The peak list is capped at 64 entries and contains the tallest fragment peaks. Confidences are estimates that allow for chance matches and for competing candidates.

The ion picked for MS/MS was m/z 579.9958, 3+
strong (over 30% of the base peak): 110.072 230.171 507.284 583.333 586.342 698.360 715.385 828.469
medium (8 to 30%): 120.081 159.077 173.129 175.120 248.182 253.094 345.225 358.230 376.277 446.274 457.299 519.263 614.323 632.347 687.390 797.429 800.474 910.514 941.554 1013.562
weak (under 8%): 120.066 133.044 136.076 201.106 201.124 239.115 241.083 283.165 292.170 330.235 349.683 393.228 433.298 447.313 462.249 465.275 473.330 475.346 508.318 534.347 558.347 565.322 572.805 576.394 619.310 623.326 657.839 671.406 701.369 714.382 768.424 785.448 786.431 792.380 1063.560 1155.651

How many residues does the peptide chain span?
The peptide has 13 residues.

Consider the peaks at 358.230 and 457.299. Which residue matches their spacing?
That is a gap of 99.069, so it matches valine (V) (residue mass 99.068).

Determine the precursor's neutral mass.
Applying (m/z − 1.00728) × 3 yields 1736.966 Da.

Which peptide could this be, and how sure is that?
(+229.16)-QVEELLVN(+0.98)HTGLR, high

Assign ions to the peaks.
110.072 (imm(H)), 159.077 (internal-TG), 175.120 (y1), 230.171 (whole tag), 239.115 (internal-HT), 253.094 (internal-N(+0.98)H), 283.165 (y5-H2O(2+)), 292.170 (y5(2+)), 330.235 (a1), 345.225 (y3), 349.683 (y6(2+)), 358.230 (b1), 446.274 (y4), 457.299 (b2), 558.347 (a3), 565.322 (y5-H2O), 583.333 (y5), 586.342 (b3), 687.390 (a4), 698.360 (y6), 715.385 (b4), 797.429 (y7), 800.474 (a5), 828.469 (b5), 910.514 (y8), 941.554 (b6), 1155.651 (b8)

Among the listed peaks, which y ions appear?
y1, y3, y4, y5, y6, y7 and y8.